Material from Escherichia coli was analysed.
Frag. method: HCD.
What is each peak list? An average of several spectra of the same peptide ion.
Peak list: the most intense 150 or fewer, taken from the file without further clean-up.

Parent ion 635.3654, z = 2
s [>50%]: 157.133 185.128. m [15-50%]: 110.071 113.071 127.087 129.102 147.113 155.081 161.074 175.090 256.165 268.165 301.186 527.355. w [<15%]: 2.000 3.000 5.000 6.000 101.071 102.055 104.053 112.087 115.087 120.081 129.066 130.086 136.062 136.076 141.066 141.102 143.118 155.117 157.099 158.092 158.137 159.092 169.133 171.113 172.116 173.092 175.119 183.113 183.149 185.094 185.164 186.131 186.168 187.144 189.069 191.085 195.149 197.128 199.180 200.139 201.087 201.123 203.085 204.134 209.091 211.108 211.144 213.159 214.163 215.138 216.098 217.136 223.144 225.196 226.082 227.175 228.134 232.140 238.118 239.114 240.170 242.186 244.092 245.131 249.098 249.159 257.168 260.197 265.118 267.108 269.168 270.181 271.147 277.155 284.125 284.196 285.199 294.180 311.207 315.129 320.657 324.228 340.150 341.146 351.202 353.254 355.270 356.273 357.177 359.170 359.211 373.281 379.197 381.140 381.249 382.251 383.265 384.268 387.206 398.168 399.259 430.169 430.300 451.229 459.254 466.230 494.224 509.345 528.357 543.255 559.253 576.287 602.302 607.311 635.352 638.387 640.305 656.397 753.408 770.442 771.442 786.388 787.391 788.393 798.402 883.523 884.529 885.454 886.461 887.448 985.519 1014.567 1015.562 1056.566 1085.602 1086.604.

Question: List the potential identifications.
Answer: AIAMLNEPGIIK
How sure: 0.99

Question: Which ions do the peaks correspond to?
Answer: [(147.113, "y1"), (260.197, "y2"), (373.281, "y3"), (430.300, "y4"), (527.355, "y5"), (656.397, "y6"), (770.442, "y7"), (883.523, "y8"), (1014.567, "y9"), (1085.602, "y10"), (185.128, "b2"), (256.165, "b3"), (387.206, "b4"), (129.102, "y1-H2O"), (130.086, "y1-NH3"), (242.186, "y2-H2O"), (355.270, "y3-H2O"), (638.387, "y6-H2O"), (753.408, "y7-NH3"), (157.133, "a2"), (359.211, "a4"), (268.165, "internal PGI"), (284.125, "internal EPG"), (284.196, "internal GII"), (341.146, "internal NEP"), (357.177, "internal LNE"), (359.170, "internal MLN"), (381.249, "internal PGII"), (398.168, "internal NEPG"), (102.055, "imm. E"), (104.053, "imm. M"), (158.137, "a2+i"), (186.131, "b2+i"), (257.168, "b3+i"), (269.168, "internal PGI+i"), (285.199, "internal GII+i"), (382.251, "internal PGII+i"), (528.357, "y5+i"), (771.442, "y7+i"), (884.529, "y8+i"), (1015.562, "y9+i"), (1086.604, "y10+i")]